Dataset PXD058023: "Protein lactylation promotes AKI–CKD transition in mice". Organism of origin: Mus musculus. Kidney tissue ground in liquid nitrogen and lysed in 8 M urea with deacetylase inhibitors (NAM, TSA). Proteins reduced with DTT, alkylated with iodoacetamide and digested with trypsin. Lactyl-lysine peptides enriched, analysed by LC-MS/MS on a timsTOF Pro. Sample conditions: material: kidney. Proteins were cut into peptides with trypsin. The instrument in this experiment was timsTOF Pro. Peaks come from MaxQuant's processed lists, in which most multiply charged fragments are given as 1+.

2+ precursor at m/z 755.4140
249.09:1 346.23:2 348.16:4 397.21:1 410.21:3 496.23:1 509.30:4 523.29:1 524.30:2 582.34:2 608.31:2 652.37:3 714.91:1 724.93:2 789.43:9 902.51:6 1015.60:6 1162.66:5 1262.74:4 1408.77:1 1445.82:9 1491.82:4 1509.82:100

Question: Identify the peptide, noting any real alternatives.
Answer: TM(ox)VFIIHSFLSAK, 99%

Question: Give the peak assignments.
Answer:
- 652.37: y6
- 789.43: y7
- 902.51: y8
- 1015.60: y9
- 1162.66: y10
- 1408.77: y12
- 249.09: b2
- 348.16: b3
- 608.31: b5
- 1509.82: p

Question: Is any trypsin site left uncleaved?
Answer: No, none.

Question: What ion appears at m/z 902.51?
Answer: The peak at m/z 902.51 is y8: the last 8 residues (IHSFLSAK), charge 1+.

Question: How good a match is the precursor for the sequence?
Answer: We calculate m/z 755.4103, so the error is +4.8 ppm.

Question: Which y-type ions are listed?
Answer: y6, y7, y8, y9, y10 and y12.